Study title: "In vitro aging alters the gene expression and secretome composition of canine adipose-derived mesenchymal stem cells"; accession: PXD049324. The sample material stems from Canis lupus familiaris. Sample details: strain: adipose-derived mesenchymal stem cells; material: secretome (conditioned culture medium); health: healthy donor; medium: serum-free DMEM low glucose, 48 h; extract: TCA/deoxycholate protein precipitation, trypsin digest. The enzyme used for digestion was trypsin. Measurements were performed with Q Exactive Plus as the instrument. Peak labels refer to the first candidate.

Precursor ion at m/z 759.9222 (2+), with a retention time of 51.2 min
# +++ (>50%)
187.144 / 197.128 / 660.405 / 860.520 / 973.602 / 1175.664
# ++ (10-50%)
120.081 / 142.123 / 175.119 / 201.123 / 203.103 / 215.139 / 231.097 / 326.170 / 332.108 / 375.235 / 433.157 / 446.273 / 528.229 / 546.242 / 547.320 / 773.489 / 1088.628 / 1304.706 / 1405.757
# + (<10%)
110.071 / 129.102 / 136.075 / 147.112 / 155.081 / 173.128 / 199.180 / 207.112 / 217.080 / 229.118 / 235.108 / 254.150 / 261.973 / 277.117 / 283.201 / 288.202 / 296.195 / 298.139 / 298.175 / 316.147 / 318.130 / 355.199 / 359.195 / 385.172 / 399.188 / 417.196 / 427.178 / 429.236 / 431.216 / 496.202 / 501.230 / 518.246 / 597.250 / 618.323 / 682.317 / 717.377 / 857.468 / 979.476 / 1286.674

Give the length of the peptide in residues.
14 amino acid residues.

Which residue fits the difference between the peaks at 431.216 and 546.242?
The spacing comes out at 115.026. That corresponds to aspartate (D), residue mass 115.027.

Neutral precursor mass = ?
M = (m/z − 1.00728) × 2 = 1517.830 Da.

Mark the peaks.
175.12 → y(1)+
288.20 → y(2)+
375.24 → y(3)+
446.27 → y(4)+
547.32 → y(5)+
660.41 → y(6)+
773.49 → y(7)+
860.52 → y(8)+
973.60 → y(9)+
1088.63 → y(10)+
1175.66 → y(11)+
1304.71 → y(12)+
1405.76 → y(13)+
215.14 → b(2)+
431.22 → b(4)+
546.24 → b(5)+
197.13 → b(2)-H2O+
326.17 → b(3)-H2O+
528.23 → b(5)-H2O+
187.14 → a(2)+
518.25 → a(5)+
173.13 → internal-LS-CO
201.12 → internal-LS
203.10 → internal-TE-CO
217.08 → internal-ES
229.12 → internal-DL
231.10 → internal-TE
318.13 → internal-TES
332.11 → internal-ESD
429.24 → internal-DLSL
433.16 → internal-TESD

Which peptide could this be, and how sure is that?
ITESDLSLLTASIR
Est. probability: 0.99

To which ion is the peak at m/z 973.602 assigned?
The peak at m/z 973.602 is assigned to y(9)+, which represents the last 9 residues (LSLLTASIR), charge 1+.